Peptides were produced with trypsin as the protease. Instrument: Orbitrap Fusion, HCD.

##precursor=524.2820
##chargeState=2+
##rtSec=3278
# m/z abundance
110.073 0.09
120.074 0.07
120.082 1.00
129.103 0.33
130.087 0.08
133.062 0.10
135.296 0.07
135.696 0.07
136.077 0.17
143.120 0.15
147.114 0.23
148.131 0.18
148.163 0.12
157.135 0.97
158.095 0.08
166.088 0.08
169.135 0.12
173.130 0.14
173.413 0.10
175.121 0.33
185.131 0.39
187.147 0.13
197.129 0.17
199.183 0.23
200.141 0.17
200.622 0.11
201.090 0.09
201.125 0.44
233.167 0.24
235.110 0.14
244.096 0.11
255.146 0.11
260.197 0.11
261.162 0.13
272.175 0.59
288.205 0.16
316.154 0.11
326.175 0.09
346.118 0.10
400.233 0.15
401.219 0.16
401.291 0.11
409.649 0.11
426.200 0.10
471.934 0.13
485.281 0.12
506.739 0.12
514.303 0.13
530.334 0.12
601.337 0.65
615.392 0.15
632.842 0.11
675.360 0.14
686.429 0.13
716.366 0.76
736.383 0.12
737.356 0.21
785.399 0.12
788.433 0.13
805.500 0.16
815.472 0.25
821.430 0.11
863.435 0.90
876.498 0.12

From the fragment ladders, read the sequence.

At charge 2+, a precursor m/z of 524.2820 gives a neutral mass of 1046.549 Da.

y-ion ladder, read starting at the C-terminus, from H2O plus a proton (19.018):
y1 175.121: +156.103 = R
y2 272.175: +97.054 = P
y3 401.219: +129.044 = E
y4 514.303: +113.084 = L/I
y5 601.337: +87.034 = S
y6 716.366: +115.029 = D
y7 863.435: +147.069 = F
Step from the final y ion to the whole peptide (MH+): 184.12 = a gap (could be A + L/I, in either order)

Together the steps give [gap 184.12]FDSLEPR, with each open stretch written as its mass. Any L could be I.

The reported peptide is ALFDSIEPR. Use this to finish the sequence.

184.12 Da is AL, whose residues add up to 184.121.
Calculated mass 1046.540 Da; observed 1046.549 Da.

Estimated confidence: very strong
Peak annotations: immonium F (120.08) | a2 (157.14) | y7 (863.44) | y6 (716.37) | y5 (601.34) | y2 (272.18) | internal SI (201.13) | b2 (185.13) | y1 (175.12) | internal LF-CO (233.17) | y3 (401.22) | internal SI-CO (173.13) | y4 (514.30) | internal LF (261.16) | y2-NH3 (255.15) | internal DSI (316.15) | y1-NH3 (158.10)